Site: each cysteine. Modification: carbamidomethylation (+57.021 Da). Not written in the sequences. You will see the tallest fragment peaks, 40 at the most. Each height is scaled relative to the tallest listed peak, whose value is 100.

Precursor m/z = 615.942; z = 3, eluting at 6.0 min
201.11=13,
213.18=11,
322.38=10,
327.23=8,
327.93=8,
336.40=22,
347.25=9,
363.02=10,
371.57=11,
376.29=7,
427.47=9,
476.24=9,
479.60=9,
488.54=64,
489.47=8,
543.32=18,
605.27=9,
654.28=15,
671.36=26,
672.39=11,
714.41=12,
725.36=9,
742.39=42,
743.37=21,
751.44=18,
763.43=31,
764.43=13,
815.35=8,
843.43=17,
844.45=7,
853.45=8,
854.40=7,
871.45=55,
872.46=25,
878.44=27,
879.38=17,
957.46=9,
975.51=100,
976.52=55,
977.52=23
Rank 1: unassigned

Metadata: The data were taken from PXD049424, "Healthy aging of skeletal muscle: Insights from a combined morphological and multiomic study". The sample is from Homo sapiens. Recorded for this sample: material: skeletal muscle biopsy; clinical group: healthy (no neuromuscular disorder); extract: whole tissue protein lysate, tryptic digest. Protease for the digest: trypsin. Acquired on Orbitrap Fusion Lumos with HCD. Fragments were measured at unit resolution, so match them within 0.5 m/z.